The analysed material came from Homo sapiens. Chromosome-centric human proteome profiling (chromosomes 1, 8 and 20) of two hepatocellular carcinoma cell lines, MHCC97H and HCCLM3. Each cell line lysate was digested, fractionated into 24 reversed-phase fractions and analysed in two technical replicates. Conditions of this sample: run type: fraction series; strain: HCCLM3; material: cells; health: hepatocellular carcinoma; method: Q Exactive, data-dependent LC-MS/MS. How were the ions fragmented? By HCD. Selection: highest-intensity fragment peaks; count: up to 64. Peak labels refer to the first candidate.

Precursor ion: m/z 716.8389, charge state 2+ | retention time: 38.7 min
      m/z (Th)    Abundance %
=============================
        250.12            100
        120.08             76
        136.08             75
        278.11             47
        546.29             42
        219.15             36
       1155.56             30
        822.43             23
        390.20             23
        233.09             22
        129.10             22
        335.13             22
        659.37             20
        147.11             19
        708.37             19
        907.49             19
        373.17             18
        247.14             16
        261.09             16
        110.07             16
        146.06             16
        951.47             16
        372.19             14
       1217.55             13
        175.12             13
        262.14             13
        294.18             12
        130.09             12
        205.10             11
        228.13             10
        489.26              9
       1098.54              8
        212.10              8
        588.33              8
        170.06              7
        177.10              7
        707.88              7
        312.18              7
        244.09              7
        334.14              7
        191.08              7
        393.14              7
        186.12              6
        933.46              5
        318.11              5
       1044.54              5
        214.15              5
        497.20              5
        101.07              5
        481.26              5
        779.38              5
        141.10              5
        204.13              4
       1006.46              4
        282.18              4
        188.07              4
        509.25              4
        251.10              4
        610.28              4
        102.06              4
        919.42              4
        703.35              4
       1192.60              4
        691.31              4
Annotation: 250.12 (a2) | 120.08 (immonium F) | 136.08 (immonium Y) | 278.11 (b2) | 546.29 (y5) | 1155.56 (y10) | 822.43 (y7) | 390.20 (y3) | 129.10 (y1-H2O) | 335.13 (b3) | 659.37 (y6) | 147.11 (y1) | 373.17 (y3-NH3) | 261.09 (b2-NH3) | 951.47 (y8) | 372.19 (y3-H2O) | 262.14 (y2) | 130.09 (y1-NH3) | 205.10 (int GF) | 228.13 (int VQ) | 489.26 (y4) | 1098.54 (y9) | 177.10 (int GF-CO) | 244.09 (int QD) | 334.14 (int GFE) | 933.46 (y8-H2O) | 318.11 (b3-NH3) | 497.20 (int YGFE) | 101.07 (immonium Q) | 102.06 (immonium E)
Ranking:
1) NYGFEYLGVQDK [99%]
Explained intensity: 68%; Protein match: Cytoplasmic dynein 1 heavy chain 1 (DYNC1H1, Q14204); Protein positions: 1867-1878; Organism: Homo sapiens; Order not shown by the fragments: N1-Y2